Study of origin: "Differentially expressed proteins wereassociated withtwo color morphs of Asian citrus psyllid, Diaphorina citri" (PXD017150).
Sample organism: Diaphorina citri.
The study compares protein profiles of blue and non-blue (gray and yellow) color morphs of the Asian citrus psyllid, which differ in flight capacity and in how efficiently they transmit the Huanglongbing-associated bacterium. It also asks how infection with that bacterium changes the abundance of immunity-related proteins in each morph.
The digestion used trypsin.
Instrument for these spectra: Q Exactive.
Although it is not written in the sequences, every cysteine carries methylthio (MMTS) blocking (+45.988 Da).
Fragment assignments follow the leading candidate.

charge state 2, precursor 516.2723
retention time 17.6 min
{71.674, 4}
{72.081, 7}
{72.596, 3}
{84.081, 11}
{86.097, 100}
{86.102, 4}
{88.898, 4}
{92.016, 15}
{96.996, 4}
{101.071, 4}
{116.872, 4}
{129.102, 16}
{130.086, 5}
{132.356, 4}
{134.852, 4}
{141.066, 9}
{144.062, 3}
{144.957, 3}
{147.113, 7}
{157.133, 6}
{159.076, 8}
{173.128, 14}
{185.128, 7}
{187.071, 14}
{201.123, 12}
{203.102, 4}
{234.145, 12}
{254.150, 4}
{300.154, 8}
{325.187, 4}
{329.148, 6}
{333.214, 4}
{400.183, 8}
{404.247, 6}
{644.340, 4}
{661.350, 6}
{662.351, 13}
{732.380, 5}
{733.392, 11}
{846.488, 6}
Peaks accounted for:
* 72.081 = immonium V
* 84.081 = immonium K-NH3
* 86.097 = immonium L/I
* 101.071 = immonium Q
* 129.102 = y1-H2O
* 130.086 = y1-NH3
* 147.113 = y1
* 157.133 = internal LA-CO
* 159.076 = a2
* 185.128 = internal LA
* 187.071 = b2
* 234.145 = y2
* 300.154 = b3
* 329.148 = internal AEQ
* 333.214 = y3
* 400.183 = internal AEQA
* 404.247 = y4
* 661.350 = y6
* 732.380 = y7
Ranking: {"ADLAEQAVSK": "confident"}
Formula: C43H74N12O17
Calculated mass: 1030.5295 Da
Mass error: +0.5 ppm
Bond coverage: 7 of 9
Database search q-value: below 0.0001
Protein match: Myosin heavy chain, muscle-like (LOC103512418, A0A3Q0IZQ4)
Organism: Diaphorina citri
Order not shown by the fragments: A1-D2, E5-Q6